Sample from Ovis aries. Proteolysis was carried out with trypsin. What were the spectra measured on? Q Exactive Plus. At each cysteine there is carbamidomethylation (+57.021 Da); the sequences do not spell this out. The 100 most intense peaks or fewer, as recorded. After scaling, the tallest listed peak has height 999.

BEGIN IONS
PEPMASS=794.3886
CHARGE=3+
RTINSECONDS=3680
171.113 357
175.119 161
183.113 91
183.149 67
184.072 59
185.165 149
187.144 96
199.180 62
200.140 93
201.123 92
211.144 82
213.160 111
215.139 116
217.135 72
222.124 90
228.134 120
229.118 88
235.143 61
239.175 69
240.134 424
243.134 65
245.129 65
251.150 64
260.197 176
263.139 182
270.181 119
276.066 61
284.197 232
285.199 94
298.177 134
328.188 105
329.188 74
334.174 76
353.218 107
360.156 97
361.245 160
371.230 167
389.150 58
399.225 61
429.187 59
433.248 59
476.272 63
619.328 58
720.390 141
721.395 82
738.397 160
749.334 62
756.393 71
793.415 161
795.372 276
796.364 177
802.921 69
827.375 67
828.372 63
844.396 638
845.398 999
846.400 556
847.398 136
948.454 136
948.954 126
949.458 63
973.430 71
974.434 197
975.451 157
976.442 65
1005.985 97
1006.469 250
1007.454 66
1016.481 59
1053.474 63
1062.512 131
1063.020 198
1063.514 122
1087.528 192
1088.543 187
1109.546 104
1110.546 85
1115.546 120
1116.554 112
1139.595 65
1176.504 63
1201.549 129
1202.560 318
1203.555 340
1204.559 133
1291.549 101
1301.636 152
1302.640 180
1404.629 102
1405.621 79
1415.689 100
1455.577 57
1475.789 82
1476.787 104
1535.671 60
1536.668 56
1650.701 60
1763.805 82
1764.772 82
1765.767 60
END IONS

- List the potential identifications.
  EKLDCMEPLRPYEPFDTLK (prob. 0.99)

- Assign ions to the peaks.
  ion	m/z
b2-18	240.134
y2	260.197
b3-18	353.218
y3	361.245
b3	371.230
y4	476.272
y6	720.390
y6+i	721.395
y12(2+)	738.397
y13(2+)	802.921
y15(2+)	948.454
y15(2+)+i	948.954
y15(2+)+2i	949.458
y17(2+)	1062.512
y17(2+)+i	1063.020
y17(2+)+2i	1063.514
y9	1109.546
y9+i	1110.546
y12	1475.789
y12+i	1476.787

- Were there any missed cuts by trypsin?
  The enzyme failed to cut after K2, giving a count of 1.

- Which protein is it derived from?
  EF-hand domain-containing family member C2 (JEQ12_019892, A0A835ZIR9), residues 202 to 220 (not unique: other genes encoding it, 1).

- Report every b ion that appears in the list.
  b3.